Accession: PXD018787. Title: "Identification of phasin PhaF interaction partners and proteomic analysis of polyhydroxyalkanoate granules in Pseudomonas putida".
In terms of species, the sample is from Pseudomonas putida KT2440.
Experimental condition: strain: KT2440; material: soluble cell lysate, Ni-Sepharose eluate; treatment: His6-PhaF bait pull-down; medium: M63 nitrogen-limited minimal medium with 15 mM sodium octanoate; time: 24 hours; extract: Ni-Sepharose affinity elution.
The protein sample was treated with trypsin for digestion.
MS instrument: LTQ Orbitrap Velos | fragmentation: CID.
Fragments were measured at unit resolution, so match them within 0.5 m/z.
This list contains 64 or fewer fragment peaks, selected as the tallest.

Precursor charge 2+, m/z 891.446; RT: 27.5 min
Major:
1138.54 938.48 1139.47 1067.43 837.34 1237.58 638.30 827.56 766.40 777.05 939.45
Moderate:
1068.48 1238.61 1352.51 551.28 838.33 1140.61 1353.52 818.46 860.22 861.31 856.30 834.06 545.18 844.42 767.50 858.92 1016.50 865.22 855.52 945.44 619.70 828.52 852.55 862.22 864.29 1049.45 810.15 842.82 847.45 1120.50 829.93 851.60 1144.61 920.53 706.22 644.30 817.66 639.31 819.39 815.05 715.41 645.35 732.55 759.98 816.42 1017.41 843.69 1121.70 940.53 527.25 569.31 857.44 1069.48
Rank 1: KTAEDVAETAKSSTTSR [0.99]
PTMs: none
Molecular formula: C71H124N22O31
Calculated monoisotopic mass: 1780.8803 Da
Share of listed intensity explained: 68%
Protein's organism: Pseudomonas putida
Precursor neutral mass: 1780.877 Da
Explained peaks:
1138.54: y11
938.48: y9
1139.47: y11 M+1
1067.43: y10
837.34: y8
1237.58: y12
638.30: y6
827.56: y16²⁺
766.40: y7
777.05: y15²⁺
939.45: y9 M+1
1068.48: y10 M+1
1238.61: y12 M+1
1352.51: y13
551.28: y5
838.33: y8 M+1
1353.52: y13 M+1
545.18: b5
844.42: b8
767.50: y7 M+1
1016.50: b10
945.44: b9
1049.45: y10-H2O
1120.50: y11-H2O
1144.61: b11
644.30: b6
639.31: y6 M+1
715.41: b7
816.42: a8
1017.41: b10 M+1
527.25: b5-H2O